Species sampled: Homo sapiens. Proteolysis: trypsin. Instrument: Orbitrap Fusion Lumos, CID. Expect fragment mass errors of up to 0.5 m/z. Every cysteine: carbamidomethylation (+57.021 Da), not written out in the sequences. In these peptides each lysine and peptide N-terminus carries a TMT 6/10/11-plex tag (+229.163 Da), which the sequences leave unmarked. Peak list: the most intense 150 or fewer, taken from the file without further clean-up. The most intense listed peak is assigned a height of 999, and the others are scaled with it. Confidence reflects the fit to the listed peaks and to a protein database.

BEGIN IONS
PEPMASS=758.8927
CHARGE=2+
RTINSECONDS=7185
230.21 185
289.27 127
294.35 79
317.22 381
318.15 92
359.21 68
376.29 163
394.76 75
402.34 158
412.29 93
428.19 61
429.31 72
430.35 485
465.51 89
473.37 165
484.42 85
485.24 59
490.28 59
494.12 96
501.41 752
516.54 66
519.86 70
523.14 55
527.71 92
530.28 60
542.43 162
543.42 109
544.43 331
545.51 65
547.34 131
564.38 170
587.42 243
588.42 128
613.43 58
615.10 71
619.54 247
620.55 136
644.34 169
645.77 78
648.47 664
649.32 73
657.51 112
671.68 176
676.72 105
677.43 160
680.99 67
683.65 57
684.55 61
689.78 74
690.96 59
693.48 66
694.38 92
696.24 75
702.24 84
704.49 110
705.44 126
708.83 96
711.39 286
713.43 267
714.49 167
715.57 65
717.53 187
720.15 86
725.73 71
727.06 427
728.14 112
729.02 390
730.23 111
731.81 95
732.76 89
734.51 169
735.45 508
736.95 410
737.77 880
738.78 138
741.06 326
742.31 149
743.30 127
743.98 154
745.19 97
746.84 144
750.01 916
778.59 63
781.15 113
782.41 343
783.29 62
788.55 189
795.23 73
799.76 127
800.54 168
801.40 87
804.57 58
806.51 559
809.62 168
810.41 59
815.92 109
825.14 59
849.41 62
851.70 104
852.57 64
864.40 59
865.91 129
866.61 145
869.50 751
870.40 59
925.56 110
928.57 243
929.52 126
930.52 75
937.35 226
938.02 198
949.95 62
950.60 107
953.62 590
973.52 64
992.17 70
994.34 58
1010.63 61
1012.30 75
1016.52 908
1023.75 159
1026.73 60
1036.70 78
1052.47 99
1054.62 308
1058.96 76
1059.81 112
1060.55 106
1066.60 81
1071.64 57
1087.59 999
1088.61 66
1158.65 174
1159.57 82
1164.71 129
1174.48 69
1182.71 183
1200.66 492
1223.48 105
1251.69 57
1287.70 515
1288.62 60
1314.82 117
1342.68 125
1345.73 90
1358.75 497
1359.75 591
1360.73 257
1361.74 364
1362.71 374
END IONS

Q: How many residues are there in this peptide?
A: Number of residues: 11.

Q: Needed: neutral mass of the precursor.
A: The m/z less the proton mass (1.00728), all multiplied by 2, is 1515.771 Da.

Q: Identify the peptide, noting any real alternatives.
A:
1. SLAFSAFTQCR 0.99

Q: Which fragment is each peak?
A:
564.38  y4
711.39  y5
782.41  y6
869.50  y7
1016.52  y8
1087.59  y9
544.43  y9^2+
1200.66  y10
317.22  b1
430.35  b2
501.41  b3
648.47  b4
735.45  b5
806.51  b6
953.62  b7
1054.62  b8
1182.71  b9
1342.68  b10
694.38  y5-17
412.29  b2-18
717.53  b5-18
788.55  b6-18
1036.70  b8-18
1164.71  b9-18
289.27  a1
402.34  a2
473.37  a3
750.01  precursor-18^2+
649.32  b4 iso1
783.29  y6 iso1
870.40  y7 iso1
1088.61  y9 iso1

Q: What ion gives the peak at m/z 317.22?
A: m/z 317.22 is b1: the first residue (S), charge 1+.

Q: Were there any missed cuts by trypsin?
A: Missed cleavages: none.